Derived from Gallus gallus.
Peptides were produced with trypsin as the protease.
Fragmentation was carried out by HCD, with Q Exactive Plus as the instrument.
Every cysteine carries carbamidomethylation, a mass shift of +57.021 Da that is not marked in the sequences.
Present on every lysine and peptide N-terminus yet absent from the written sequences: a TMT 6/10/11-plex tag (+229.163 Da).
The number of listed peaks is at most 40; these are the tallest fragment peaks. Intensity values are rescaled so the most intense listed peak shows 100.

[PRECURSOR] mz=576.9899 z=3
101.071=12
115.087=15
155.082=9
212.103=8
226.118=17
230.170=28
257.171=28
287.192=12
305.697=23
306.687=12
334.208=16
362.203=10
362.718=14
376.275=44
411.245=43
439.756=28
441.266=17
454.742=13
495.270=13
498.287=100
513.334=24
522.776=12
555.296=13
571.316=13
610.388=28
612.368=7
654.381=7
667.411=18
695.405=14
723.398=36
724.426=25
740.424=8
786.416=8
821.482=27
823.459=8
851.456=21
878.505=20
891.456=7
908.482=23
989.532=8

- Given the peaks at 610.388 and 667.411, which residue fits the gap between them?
  Spacing 57.023 -> glycine (G), residue mass 57.021.

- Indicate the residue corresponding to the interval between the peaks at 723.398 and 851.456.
  The gap amounts to 128.058; the matching residue is glutamine (Q) at residue mass 128.059.

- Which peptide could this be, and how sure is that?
  #1 GPGGPQQGPGGPHK (almost certain, 99%)

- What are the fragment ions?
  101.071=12 imm Q
115.087=15 n/a
155.082=9 internal PG
212.103=8 internal PGG
226.118=17 internal PQ
230.170=28 whole tag
257.171=28 y_2²⁺
287.192=12 b_1
305.697=23 y_3²⁺
306.687=12 n/a
334.208=16 y_4²⁺
362.203=10 n/a
362.718=14 y_5²⁺
376.275=44 y_1
411.245=43 y_6²⁺
439.756=28 y_7²⁺
441.266=17 b_3
454.742=13 n/a
495.270=13 y_8-NH3²⁺
498.287=100 b_4
513.334=24 y_2
522.776=12 n/a
555.296=13 n/a
571.316=13 precursor-NH3³⁺
610.388=28 y_3
612.368=7 n/a
654.381=7 n/a
667.411=18 y_4
695.405=14 a_6
723.398=36 b_6
724.426=25 y_5
740.424=8 n/a
786.416=8 n/a
821.482=27 y_6
823.459=8 a_7
851.456=21 b_7
878.505=20 y_7
891.456=7 b_8-NH3
908.482=23 b_8
989.532=8 y_8-NH3